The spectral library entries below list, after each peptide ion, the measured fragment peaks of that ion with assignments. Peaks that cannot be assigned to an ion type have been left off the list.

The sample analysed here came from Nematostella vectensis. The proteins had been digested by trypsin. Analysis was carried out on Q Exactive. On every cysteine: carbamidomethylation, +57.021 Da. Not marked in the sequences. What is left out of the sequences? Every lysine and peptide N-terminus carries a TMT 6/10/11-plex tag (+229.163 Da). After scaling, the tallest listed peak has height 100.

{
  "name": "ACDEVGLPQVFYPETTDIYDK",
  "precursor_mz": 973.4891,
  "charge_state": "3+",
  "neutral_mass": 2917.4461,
  "mz": [101.071, 120.080, 136.075, 198.123, 219.147, 226.117, 230.169, 233.128, 247.143, 261.122, 273.211, 301.205, 310.138, 318.128, 325.185, 328.148, 376.274, 390.164, 472.254, 491.301, 544.222, 576.263, 654.363, 657.306, 677.305, 705.304, 767.446, 776.376, 804.372, 861.393, 882.473, 956.464, 983.521, 1084.568, 1199.589, 1213.604, 1292.642, 1298.657, 1310.662, 1445.712, 1473.726],
  "intensity": [3, 12, 16, 13, 4, 100, 28, 2, 3, 2, 2, 3, 5, 2, 40, 7, 51, 2, 5, 15, 10, 14, 27, 2, 3, 17, 17, 3, 18, 64, 8, 3, 6, 9, 9, 3, 3, 8, 33, 2, 4],
  "annotation": ["imm Q", "imm F", "imm Y", "int. PQ-CO", "int. VF-CO", "int. PQ", "tag ion", "int. YP-CO", "int. VF", "int. YP", "a1", "b1", "int. PET-H2O", "int. TTD", "int. PQV", "int. PET", "y1", "int. YPE", "int. PQVF", "y2", "int. PETTD", "b3", "y3", "int. PETTDI", "a4", "b4", "y4", "a5", "b5", "b6", "y5", "b7-H2O", "y6", "y7", "b9", "y8", "y9-H2O", "b10", "y9", "b11", "y10"]
}
Confidence: confident, 99%

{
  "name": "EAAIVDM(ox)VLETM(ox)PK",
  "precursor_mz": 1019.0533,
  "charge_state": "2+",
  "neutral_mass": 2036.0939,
  "mz": [230.169, 331.216, 359.211, 362.136, 376.274, 402.254, 430.248, 473.290, 473.326, 501.285, 556.363, 586.371, 614.368, 620.362, 657.411, 685.440, 713.436, 721.406, 786.456, 828.463, 899.536, 911.501, 975.496, 987.048, 1010.573, 1074.560, 1123.644, 1252.688, 1316.679],
  "intensity": [84, 13, 35, 5, 27, 10, 32, 8, 100, 84, 19, 15, 66, 8, 20, 6, 29, 7, 11, 52, 14, 14, 5, 9, 14, 7, 8, 8, 5],
  "annotation": ["tag ion", "a1", "b1", "int. VDM(ox)", "y1", "a2", "b2", "a3", "y2", "b3", "y3-CH4SO", "a4", "b4", "y3", "y4-CH4SO", "a5", "b5", "y4", "y5-CH4SO", "b6", "y6-CH4SO", "b7-CH4SO", "b7", "precursor-CH4SO²⁺", "b8-CH4SO", "b8", "b9-CH4SO", "b10-CH4SO", "b10"]
}
Confidence: confident, 99%

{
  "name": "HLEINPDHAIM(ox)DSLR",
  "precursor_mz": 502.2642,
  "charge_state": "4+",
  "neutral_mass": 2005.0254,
  "mz": [102.055, 110.071, 158.092, 175.118, 181.108, 209.102, 212.102, 213.086, 215.138, 228.133, 230.169, 243.133, 253.092, 288.202, 324.128, 327.128, 339.233, 350.144, 367.227, 375.233, 421.181, 452.316, 480.311, 490.259, 573.296, 581.358, 609.353, 637.294, 686.380, 694.441, 722.436, 750.377, 757.416, 818.468, 821.415, 836.479, 894.475, 958.473, 1009.501, 1048.558, 1073.499, 1106.553, 1152.542, 1157.621, 1170.552, 1185.618, 1220.595],
  "intensity": [20, 66, 3, 18, 4, 8, 4, 8, 7, 5, 21, 5, 6, 3, 2, 3, 12, 8, 100, 24, 6, 7, 37, 11, 21, 21, 85, 11, 22, 5, 12, 9, 21, 2, 10, 17, 22, 15, 5, 7, 3, 10, 4, 4, 9, 5, 3],
  "annotation": ["imm E", "imm H", "y1-NH3", "y1", "int. HA-CO", "int. HA", "int. NP", "int. PD", "int. LE-CO", "int. IN", "tag ion", "int. LE", "int. DH", "y2", "int. DHA", "int. NPD", "a1", "int. PDH", "b1", "y3", "int. PDHA", "a2", "b2", "y4", "y5-CH4SO", "a3", "b3", "y5", "y6-CH4SO", "a4", "b4", "y6", "y7-CH4SO", "b5-H2O", "y7", "b5", "y8-CH4SO", "y8", "y9-CH4SO", "b7", "y9", "y10-CH4SO", "y10-H2O", "a8", "y10", "b8", "y11-CH4SO"]
}
Confidence: confident, 99%